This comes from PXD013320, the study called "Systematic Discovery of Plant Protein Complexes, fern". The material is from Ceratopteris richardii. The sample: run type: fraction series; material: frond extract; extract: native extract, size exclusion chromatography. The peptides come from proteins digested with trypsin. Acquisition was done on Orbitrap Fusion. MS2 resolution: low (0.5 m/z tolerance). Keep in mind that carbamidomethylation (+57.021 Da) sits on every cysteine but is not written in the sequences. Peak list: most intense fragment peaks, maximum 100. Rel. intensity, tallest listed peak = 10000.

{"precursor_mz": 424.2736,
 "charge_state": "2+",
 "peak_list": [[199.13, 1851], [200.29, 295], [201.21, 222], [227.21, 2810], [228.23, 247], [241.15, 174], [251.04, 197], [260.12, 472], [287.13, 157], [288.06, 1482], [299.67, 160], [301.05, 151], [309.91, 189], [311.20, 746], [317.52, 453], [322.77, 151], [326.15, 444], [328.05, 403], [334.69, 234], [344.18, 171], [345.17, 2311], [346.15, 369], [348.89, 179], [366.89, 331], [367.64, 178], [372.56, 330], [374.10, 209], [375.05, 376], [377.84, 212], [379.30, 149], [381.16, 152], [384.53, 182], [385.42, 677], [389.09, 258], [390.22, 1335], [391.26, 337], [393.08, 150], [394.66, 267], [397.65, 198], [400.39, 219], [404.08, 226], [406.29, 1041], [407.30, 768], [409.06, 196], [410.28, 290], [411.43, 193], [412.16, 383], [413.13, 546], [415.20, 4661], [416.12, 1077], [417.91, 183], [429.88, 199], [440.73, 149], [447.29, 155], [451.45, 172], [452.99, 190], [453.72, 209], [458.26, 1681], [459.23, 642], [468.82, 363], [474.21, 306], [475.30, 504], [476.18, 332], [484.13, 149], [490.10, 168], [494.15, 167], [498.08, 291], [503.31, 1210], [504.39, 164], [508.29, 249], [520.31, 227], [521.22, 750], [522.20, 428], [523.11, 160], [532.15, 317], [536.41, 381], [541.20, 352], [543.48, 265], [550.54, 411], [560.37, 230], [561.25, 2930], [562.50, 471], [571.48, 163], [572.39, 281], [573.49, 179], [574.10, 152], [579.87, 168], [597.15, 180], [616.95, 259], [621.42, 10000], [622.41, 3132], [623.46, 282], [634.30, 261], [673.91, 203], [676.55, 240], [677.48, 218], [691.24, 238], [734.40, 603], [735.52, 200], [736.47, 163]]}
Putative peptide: LLVFSLR, probability 80%; alternatively LLLGYIR, probability 15%
More than one peptide fits the precursor and some of the fragments.
Neutral mass: 846.533 Da
Assignments (best match): y2 288.06 | y3 375.05 | y5 621.42 | y6 734.40 | b2 227.21 | b3 326.15 | b5 560.37 | a2 199.13 | precursor-H2O²⁺ 415.20 | y5 isotope 622.41 | y6 isotope 735.52